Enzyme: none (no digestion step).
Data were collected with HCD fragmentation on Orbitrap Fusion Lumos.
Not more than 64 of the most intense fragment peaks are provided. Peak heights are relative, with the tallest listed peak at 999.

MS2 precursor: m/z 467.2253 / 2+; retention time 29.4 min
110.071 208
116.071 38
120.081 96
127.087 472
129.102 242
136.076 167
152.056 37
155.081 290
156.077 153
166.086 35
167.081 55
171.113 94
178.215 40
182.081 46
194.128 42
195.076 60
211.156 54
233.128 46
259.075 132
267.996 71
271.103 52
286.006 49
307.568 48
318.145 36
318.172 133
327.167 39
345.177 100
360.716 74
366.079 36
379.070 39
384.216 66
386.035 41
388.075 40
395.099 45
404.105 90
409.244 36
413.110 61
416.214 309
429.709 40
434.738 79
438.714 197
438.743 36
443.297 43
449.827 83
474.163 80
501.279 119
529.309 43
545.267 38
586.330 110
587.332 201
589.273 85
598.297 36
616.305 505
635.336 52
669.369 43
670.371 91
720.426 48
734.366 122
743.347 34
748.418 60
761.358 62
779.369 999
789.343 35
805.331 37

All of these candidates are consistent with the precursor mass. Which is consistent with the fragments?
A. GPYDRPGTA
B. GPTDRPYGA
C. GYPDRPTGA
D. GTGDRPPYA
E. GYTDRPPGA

Option A.

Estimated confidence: secure
Fragment assignments: 127.087 is a2 | 136.076 is imm(Y) | 155.081 is b2 | 318.145 is b3 | 327.167 is y4-H2O | 345.177 is y4 | 429.709 is y8-H2O++ | 438.714 is y8++ | 501.279 is y5 | 589.273 is b5 | 598.297 is y6-H2O | 616.305 is y6 | 743.347 is b7 | 761.358 is y7-H2O | 779.369 is y7